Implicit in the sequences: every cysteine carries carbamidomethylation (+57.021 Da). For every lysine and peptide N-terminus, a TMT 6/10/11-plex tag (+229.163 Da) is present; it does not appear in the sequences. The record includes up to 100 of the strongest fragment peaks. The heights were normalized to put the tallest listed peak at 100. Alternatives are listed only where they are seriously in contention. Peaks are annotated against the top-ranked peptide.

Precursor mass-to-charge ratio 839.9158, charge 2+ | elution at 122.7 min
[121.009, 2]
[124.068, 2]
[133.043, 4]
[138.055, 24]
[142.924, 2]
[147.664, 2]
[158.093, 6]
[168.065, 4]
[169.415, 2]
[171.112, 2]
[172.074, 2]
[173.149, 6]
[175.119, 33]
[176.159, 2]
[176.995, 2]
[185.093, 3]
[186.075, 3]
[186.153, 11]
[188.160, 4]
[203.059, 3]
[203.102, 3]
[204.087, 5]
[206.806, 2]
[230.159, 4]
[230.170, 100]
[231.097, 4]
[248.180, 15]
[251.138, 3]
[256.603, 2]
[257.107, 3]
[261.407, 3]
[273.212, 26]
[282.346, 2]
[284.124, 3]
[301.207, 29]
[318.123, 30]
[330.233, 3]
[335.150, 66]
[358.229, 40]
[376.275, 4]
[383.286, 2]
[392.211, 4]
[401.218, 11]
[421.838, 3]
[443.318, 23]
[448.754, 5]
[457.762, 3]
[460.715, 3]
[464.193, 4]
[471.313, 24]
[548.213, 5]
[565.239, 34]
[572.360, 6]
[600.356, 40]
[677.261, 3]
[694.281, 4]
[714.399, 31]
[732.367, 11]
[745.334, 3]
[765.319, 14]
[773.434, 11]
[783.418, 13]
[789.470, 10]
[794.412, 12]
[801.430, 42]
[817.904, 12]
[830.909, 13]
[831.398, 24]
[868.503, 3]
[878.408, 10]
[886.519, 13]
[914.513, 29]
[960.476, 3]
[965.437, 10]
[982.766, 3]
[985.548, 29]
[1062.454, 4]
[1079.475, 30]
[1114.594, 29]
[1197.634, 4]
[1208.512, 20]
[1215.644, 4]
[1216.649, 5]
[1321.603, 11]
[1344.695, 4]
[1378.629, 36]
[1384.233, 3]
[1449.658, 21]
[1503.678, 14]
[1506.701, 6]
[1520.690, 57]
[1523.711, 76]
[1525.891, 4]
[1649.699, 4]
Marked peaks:
133.04	C(cam) immonium
158.09	y1-17
171.11	int(GL)
175.12	y1
203.10	int(ET-28)
230.17	intact tag
231.10	int(ET)
273.21	a1
301.21	b1
318.12	y2-17
330.23	a2
335.15	y2
358.23	b2
443.32	a3
464.19	y3
471.31	b3
548.21	y4-17
565.24	y4
572.36	a4
600.36	b4
677.26	y5-17
694.28	y5
714.40	b5
765.32	y6
773.43	a6
783.42	b6-18
801.43	b6
830.91	precursor-18(2+)
831.40	precursor-17(2+)
878.41	y7
886.52	a7
914.51	b7
965.44	y8
985.55	b8
1062.45	y9-17
1079.48	y9
1114.59	b9
1197.63	b10-18
1208.51	y10
1215.64	b10
1216.65	b10+i
1321.60	y11
1344.70	b11
1378.63	y12
Candidate: AGLENSLAETECR
Estimated probability: 0.99
PTMs: only the fixed ones; Formula: C65[13C]4H116N19[15N]O26S; Mass error: -1.5 ppm; Share of listed intensity explained: 69%; Bond coverage: 12 of 12; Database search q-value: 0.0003; From protein: Keratin, type I cytoskeletal 15 (KRT15, P19012); Location: 344-356; Observed mass: 1677.817 Da; Order not fixed by the main ion series: none

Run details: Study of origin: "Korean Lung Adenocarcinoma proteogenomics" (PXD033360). The sample derives from Homo sapiens. Sample details: material: lung tissue; clinical group: never-smoker lung adenocarcinoma without EGFR or ALK alteration; extract: tryptic peptides, high-pH reversed-phase fraction, global proteome; fraction: 19. The sample was digested using trypsin. Instrument: Q Exactive (fragmentation by HCD).